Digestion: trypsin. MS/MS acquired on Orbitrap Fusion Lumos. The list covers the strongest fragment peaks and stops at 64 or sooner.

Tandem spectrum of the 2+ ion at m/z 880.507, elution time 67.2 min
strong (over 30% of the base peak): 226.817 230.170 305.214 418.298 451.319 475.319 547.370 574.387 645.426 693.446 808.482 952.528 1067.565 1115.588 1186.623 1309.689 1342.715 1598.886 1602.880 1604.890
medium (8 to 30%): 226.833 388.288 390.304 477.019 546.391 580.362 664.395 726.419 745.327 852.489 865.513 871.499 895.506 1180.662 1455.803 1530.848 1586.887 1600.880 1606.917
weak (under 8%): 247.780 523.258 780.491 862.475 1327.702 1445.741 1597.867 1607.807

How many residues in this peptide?
Length: 11 residues.

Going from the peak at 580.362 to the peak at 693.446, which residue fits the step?
It works out to 113.084, which fits leucine or isoleucine (L/I) (residue mass 113.084).

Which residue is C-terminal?
Lysine (K)

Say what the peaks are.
{"305.214": "cleaved tag", "390.304": "a1", "418.298": "b1", "451.319": "y1", "475.319": "b2", "546.391": "a3", "574.387": "b3", "580.362": "y2", "645.426": "b4", "693.446": "y3", "780.491": "a5", "808.482": "b5", "865.513": "b6", "871.499": "precursor-H2O++", "895.506": "y5", "1067.565": "b8", "1115.588": "y7", "1180.662": "b9", "1186.623": "y8", "1309.689": "b10", "1342.715": "y10"}

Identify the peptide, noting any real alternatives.
(tmtpro)-LGVAYGSDLEK(tmtpro)
Estimated confidence: firm
Not ruled out: none

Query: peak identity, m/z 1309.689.
The peak at m/z 1309.689 is b10: the first 10 residues (LGVAYGSDLE), charge 1+.

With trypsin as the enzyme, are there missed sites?
Missed sites: 0.

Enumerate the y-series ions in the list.
y1, y2, y3, y5, y7, y8 and y10.